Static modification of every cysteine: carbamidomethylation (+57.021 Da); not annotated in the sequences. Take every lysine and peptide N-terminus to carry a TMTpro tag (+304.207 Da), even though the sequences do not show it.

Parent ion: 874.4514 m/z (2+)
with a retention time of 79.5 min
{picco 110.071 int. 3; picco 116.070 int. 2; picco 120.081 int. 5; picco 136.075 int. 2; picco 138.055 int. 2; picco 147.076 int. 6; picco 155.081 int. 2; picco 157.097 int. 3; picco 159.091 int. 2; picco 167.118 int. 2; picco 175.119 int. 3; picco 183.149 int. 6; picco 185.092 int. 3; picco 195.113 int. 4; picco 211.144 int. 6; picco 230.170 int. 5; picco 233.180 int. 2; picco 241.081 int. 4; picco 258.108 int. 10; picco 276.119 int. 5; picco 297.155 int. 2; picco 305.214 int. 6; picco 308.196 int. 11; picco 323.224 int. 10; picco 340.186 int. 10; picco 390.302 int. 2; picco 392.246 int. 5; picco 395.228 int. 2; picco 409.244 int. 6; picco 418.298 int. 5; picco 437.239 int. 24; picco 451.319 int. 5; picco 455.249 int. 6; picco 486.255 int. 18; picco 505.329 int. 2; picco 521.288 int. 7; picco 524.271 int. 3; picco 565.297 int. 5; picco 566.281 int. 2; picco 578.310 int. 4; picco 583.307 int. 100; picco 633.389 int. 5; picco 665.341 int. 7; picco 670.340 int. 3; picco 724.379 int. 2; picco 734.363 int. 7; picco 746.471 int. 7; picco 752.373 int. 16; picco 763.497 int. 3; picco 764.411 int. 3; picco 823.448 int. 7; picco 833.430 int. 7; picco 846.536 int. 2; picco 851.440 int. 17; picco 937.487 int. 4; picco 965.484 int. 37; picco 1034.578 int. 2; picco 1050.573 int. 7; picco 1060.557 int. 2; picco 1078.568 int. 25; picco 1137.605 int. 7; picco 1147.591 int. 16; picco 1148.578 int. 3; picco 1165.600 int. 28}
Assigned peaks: 147.076: y1, 276.119: y2, 486.255: y4, 583.307: y5, 670.340: y6, 392.246: b1, 521.288: b2, 578.310: b3, 665.341: b4, 752.373: b5, 851.440: b6, 965.484: b7, 1078.568: b8, 1165.600: b9, 258.108: y2-H2O, 565.297: y5-H2O, 566.281: y5-NH3, 734.363: b5-H2O, 833.430: b6-H2O, 1060.557: b8-H2O, 1147.591: b9-H2O, 1148.578: b9-NH3, 724.379: a5, 823.448: a6, 937.487: a7, 1050.573: a8, 1137.605: a9, 157.097: int(SP-CO), 167.118: int(PP-CO), 183.149: int(PL-CO), 185.092: int(SP), 195.113: int(PP), 211.144: int(PL), 308.196: int(PPL), 340.186: int(PLE), 395.228: int(LSPP), 437.239: int(PPLE), 305.214: cleaved tag
Potential peptides:
- SEGSSVNLSPPLEQ (confidence 99%)
Mods: only the fixed ones; Molecular formula: C68[13C]7H123N17[15N]2O28; Theoretical neutral mass: 1746.8960 Da; Mass error: -4.5 ppm; Intensity explained: 82%; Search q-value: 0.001; From protein: Prothrombin (F2, P00734); Position in protein: 199-212; Taxon: Homo sapiens

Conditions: Sample: Homo sapiens. Enzyme: trypsin. Note that the data were acquired on Orbitrap Exploris 480 with HCD fragmentation.